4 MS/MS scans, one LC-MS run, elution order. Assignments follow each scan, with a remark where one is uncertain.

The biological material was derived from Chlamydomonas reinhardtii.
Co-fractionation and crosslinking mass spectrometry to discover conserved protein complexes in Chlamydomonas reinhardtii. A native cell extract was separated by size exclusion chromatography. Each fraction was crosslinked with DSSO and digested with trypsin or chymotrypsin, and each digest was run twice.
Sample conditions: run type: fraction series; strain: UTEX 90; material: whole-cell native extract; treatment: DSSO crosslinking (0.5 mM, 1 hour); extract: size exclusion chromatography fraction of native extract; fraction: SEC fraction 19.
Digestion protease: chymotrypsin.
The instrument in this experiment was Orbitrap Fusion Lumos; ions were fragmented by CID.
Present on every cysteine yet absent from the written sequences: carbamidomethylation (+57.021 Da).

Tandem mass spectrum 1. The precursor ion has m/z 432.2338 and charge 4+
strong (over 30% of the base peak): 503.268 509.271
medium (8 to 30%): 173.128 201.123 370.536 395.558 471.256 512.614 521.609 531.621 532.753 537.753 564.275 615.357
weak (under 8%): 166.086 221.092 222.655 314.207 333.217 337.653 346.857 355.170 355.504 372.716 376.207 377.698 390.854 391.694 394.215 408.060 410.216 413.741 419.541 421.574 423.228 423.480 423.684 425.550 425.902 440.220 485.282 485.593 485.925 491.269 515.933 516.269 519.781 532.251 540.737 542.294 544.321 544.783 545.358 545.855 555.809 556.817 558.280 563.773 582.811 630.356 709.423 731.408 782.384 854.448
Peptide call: TVAYERVYPPTSSKK (moderate)
Fragment matches: y13+++ = 509.271 | a2 = 173.128 | b2 = 201.123 | y14+++ = 542.294 | y7++ = 372.716 | y12+++ isotope = 485.925 | y12+++ = 485.593

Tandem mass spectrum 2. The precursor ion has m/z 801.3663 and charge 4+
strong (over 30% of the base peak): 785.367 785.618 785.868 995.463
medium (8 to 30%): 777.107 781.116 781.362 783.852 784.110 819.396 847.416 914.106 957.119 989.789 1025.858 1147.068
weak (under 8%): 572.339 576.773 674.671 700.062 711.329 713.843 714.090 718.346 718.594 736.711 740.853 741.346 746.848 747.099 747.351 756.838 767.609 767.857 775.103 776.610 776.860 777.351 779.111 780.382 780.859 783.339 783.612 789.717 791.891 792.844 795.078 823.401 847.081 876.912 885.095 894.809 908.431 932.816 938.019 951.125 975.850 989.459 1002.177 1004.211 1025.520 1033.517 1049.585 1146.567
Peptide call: AM[Oxidation]DESNATCGKRLDSIGVENTEENRRAY (high)
Chemical formula: C127H208N42O51S2
Mass error: -1.7 ppm
Share of listed intensity explained: 63%
Fragment matches: parent-CH4SO++++ 2nd isotope = 785.868 | parent-CH4SO++++ isotope = 785.618 | y26+++ = 995.463 | parent-CH4SO++++ = 785.367 | y24+++ = 914.106 | y25+++ = 957.119 | y14++ = 819.396 | y22+++ isotope = 847.416 | y23+++ = 885.095 | y26++++ 2nd isotope = 747.351 | y22+++ = 847.081 | y21+++ = 823.401 | y26++++ isotope = 747.099 | y17+++ = 674.671 | b14++ = 783.339 | y27++++ = 783.612 | y20+++ = 789.717 | y26++++ = 746.848 | y9++ = 576.773 | y15++ = 876.912

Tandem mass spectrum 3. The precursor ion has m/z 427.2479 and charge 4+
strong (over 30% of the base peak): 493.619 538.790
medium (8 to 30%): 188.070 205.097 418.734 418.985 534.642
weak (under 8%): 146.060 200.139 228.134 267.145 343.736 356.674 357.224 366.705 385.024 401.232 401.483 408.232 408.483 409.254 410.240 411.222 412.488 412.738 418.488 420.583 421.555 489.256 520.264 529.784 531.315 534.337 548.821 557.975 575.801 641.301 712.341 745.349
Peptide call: NLGHLEQLDKARKAL (low)
Fragment matches: y13+++ = 493.619 | a2 = 200.139 | y14+++ = 531.315 | b3-H2O = 267.145 | b2 = 228.134 | y6++ = 343.736

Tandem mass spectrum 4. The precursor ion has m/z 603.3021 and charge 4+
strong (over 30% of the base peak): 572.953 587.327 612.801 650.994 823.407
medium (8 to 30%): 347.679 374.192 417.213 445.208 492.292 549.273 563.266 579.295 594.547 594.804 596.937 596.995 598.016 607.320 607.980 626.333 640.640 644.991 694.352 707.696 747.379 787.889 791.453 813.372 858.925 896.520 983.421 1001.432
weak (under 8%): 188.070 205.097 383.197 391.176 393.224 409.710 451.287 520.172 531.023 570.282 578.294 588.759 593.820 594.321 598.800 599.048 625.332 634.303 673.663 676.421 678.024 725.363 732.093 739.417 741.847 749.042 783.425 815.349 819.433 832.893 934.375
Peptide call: ALRDVPAANVHWDEAASDVRAF (high)
Chemical formula: C106H160N32O33
Mass error: -1.4 ppm
Share of listed intensity explained: 31%
Fragment matches: b15++ = 823.407 | b16+++ = 572.953 | b14++ = 787.889 | b16++ = 858.925 | y6 = 694.352 | y15+++ = 563.266 | y4 = 492.292 | y5 = 607.320 | b15+++ = 549.273 | y7-H2O++ = 374.192 | y7-H2O = 747.379 | y6++ = 347.679 | parent-H2O++++ = 598.800 | y8-H2O++ = 409.710 | b21+++ = 749.042 | y7++ = 383.197 | parent-NH3++++ = 599.048 | y3 = 393.224 | b20+++ = 725.363